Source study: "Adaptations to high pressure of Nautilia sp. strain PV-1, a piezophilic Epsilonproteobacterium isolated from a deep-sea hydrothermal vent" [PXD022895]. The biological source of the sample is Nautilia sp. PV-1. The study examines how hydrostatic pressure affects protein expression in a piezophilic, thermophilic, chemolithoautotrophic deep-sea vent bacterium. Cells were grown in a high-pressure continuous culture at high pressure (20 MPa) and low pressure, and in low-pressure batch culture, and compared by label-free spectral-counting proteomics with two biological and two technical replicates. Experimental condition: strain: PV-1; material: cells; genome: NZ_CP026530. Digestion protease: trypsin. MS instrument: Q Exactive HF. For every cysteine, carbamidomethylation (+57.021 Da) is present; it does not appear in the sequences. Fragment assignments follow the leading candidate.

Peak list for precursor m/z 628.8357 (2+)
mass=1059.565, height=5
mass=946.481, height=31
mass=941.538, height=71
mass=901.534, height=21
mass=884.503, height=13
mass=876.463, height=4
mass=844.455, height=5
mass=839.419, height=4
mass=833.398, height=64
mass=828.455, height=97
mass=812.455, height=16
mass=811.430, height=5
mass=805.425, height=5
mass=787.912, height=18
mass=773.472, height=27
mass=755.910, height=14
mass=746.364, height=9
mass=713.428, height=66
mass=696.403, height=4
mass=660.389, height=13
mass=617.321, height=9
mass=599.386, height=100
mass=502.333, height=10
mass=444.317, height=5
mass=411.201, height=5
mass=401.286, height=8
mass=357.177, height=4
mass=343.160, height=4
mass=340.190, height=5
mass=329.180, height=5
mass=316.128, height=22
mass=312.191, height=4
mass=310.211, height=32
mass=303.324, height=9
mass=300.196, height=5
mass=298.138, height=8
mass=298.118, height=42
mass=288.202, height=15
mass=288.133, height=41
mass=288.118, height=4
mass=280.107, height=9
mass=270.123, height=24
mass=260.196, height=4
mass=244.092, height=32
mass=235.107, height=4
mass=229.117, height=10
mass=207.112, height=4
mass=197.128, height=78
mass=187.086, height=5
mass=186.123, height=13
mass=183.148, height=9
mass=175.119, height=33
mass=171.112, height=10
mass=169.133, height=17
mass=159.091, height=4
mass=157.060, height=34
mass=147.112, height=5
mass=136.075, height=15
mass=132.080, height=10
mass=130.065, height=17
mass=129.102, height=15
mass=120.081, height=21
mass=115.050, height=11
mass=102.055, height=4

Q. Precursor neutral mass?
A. Taking the proton mass 1.00728 off the m/z and then multiplying by 2 gives 1255.657 Da.

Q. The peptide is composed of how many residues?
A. 10 amino acid residues.

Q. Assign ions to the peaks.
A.
  175.12 y1
  288.20 y2
  401.29 y3
  502.33 y4
  599.39 y5
  300.20 y5(2+)
  713.43 y6
  828.46 y7
  941.54 y8
  316.13 b2
  696.40 y6-NH3
  811.43 y7-NH3
  298.12 b2-H2O
  411.20 b3-H2O
  102.06 a1
  288.13 a2
  229.12 internal-LD
  312.19 internal-PTL
  343.16 internal-LDN
  159.09 Imm-W

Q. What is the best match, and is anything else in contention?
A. EWLDNPTLLR
Probability: 99%
Further peaks fit a co-eluting peptide: GGEIQLTDALLK/2 at m/z 629.36, with b2 115.05, y1 147.11, b3 244.09, y2 260.20, b4 357.18, y4 444.32, y6 660.39, y7 773.47, y8 901.53